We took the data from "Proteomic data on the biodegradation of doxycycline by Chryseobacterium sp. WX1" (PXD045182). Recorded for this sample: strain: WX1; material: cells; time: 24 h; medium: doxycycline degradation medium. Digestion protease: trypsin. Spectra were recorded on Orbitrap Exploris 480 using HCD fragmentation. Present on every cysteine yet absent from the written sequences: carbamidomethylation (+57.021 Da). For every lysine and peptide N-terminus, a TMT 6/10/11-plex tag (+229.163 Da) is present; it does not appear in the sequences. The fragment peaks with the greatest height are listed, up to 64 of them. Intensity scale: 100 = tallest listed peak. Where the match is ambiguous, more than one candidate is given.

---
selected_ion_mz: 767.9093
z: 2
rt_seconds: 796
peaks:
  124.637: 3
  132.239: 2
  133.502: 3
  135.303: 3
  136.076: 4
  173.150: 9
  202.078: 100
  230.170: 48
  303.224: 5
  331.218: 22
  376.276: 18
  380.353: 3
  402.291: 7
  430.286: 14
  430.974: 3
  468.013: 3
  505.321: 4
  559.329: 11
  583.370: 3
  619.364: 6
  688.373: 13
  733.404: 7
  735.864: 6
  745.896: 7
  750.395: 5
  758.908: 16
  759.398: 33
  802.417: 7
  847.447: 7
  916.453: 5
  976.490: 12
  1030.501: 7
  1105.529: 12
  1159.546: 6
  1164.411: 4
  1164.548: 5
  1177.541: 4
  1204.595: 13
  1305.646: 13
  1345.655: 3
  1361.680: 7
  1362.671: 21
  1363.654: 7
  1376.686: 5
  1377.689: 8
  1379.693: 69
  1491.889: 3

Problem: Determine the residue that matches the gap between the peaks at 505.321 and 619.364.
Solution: The peaks are 114.043 apart, matching asparagine (N) with residue mass 114.043.

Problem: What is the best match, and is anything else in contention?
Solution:
#1 TVEENNNEK: confident, 99%

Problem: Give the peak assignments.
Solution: y1+ 376.276, y2+ 505.321, y3+ 619.364, y4+ 733.404, y5+ 847.447, y6+ 976.490, y7+ 1105.529, y8+ 1204.595, b1+ 331.218, b2+ 430.286, b3+ 559.329, b4+ 688.373, b5+ 802.417, b6+ 916.453, b7+ 1030.501, b8+ 1159.546, a1+ 303.224, a2+ 402.291, prec-H2O++ 758.908, prec-NH3++ 759.398, tag ion 230.170

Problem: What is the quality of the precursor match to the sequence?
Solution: theoretical_mz=767.9093; error=0.0 ppm.

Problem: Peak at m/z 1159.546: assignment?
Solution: m/z: 1159.546 | Ion: b8+ | Description: the first 8 residues (TVEENNNE), charge 1+